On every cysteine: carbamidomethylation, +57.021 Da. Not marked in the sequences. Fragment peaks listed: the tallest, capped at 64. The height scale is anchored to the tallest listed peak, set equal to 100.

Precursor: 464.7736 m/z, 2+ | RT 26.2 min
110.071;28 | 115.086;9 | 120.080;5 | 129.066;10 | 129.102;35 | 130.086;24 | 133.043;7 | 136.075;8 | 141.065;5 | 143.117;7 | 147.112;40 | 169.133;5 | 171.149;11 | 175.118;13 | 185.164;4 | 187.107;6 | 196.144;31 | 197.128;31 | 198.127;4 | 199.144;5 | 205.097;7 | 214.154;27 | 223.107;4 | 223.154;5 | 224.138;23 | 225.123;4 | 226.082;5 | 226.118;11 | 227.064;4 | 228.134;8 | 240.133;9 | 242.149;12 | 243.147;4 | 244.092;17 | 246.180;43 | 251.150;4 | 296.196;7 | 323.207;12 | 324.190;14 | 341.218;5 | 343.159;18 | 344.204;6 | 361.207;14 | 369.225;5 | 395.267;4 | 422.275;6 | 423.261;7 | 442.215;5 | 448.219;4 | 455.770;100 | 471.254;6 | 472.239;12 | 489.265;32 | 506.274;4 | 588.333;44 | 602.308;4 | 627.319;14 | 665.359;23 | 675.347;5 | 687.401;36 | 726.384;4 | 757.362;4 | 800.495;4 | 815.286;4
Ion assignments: 147.11 (y1), 246.18 (y2), 361.21 (y3), 489.27 (y4), 588.33 (y5), 687.40 (y6), 344.20 (y6^2), 242.15 (b2), 341.22 (b3), 129.10 (y1-H2O), 130.09 (y1-NH3), 471.25 (y4-H2O), 472.24 (y4-NH3), 224.14 (b2-H2O), 225.12 (b2-NH3), 323.21 (b3-H2O), 324.19 (b3-NH3), 422.28 (b4-H2O), 423.26 (b4-NH3), 665.36 (b6-H2O), 214.15 (a2), 455.77 (prec-H2O^2), 171.15 (VV-CO internal), 199.14 (VV internal), 228.13 (VQ internal), 244.09 (QD internal), 343.16 (VQD internal)
Rank 1: QLVVQDVK
Match probability: 0.99
Not ruled out: none
Modified residues: none
Elemental formula: C41H73N11O13
Theoretical neutral mass: 927.5389 Da
Mass error: -6.8 ppm
Share of listed intensity explained: 66%
Backbone bonds with an ion: 6 of 7
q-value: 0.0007
Protein match: Chromatin-remodeling ATPase INO80 (INO80, Q9ULG1)
Position in protein: 632-639
Observed mass: 927.533 Da
Cleavage: one end was not made by the enzyme

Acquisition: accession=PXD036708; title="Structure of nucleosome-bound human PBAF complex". Derived from Homo sapiens. Structural study of the recombinant 13-subunit human PBAF chromatin remodeling complex bound to an in vitro acetylated nucleosome in the ADP-BeF3 state. Cross-linking mass spectrometry of the PBAF-nucleosome complex supported cryo-EM model building; the three runs are repeat injections of one cross-linked sample. The sample: strain: Expi293F; material: purified recombinant PBAF complex bound to acetylated nucleosome; treatment: DSS cross-linking with ADP-BeF3. Peptides were generated by digestion with trypsin. Recorded with HCD fragmentation (instrument: Q Exactive).